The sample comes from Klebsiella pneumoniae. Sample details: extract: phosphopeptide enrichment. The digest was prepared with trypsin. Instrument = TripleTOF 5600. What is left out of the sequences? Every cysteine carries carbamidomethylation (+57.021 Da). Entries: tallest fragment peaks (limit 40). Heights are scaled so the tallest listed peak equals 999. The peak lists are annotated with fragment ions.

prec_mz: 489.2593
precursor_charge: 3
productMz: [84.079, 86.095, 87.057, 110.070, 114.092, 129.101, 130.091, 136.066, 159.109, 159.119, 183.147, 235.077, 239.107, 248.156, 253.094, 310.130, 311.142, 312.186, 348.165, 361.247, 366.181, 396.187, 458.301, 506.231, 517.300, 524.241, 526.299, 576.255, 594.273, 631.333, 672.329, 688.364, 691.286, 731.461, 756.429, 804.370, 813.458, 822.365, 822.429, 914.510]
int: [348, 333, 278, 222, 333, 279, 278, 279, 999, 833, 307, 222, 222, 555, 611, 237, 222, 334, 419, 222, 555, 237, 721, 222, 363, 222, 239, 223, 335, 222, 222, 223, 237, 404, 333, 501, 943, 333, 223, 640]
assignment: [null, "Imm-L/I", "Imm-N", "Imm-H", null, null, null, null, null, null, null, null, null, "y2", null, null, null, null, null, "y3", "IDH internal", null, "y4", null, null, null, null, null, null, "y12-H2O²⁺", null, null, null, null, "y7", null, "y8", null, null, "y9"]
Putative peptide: SVIDHTGPSNPLTK
Posterior probability: 90%
PTMs: none | Intensity explained: 34% | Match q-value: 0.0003 | Observed mass: 1464.756 Da | Stretches of unproven order: S1-H5, P8-N10, T13-K14